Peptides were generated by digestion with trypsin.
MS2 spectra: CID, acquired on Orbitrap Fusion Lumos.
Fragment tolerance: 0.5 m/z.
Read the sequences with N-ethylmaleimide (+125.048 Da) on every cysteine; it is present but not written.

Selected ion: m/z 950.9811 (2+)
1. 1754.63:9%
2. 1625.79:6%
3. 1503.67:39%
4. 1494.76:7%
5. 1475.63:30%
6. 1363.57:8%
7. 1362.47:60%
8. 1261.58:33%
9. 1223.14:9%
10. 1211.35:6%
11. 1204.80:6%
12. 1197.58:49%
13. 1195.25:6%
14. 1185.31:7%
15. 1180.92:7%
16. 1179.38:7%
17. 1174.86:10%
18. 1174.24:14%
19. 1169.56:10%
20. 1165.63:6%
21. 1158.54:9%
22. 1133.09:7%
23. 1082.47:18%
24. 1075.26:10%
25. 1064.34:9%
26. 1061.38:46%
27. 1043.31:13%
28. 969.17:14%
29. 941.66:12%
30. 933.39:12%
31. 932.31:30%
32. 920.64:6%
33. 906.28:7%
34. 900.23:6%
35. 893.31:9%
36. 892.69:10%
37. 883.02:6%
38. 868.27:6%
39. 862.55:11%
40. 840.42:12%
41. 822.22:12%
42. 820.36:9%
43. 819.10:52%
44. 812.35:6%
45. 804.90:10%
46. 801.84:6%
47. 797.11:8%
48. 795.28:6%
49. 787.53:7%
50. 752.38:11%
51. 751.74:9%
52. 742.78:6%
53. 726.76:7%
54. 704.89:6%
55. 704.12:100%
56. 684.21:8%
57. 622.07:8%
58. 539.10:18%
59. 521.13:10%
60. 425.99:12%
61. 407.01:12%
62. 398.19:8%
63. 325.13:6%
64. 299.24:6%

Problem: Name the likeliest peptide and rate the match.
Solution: TPNIITSLELDPAEMEK
ID confidence: near certain, 99%

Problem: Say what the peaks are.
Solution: a4 = 398.19, y3 = 407.01, b4 = 425.99, b5-H2O = 521.13, b5 = 539.10, y6 = 704.12, a8 = 812.35, y7 = 819.10, b8-H2O = 822.22, b8 = 840.42, y16²⁺ = 900.23, y8 = 932.31, y8+i = 933.39, precursor-H2O²⁺ = 941.66, b9 = 969.17, y9-H2O = 1043.31, y9 = 1061.38, b10-H2O = 1064.34, b10 = 1082.47, a11 = 1169.56, y10 = 1174.24, b11-H2O = 1179.38, b11 = 1197.58, y11 = 1261.58, y12 = 1362.47, y12+i = 1363.57, y13 = 1475.63, b14 = 1494.76, b15 = 1625.79, b16 = 1754.63

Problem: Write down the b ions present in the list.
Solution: b4, b5, b8, b9, b10, b11, b14, b15 and b16.

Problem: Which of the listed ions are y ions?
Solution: y3, y6, y7, y8, y9, y10, y11, y12, y13 and y16.

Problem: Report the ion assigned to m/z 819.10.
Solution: Ion y7 is the peak at m/z 819.10: the last 7 residues (DPAEMEK), charge 1+.

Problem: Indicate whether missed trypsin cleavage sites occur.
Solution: None were missed.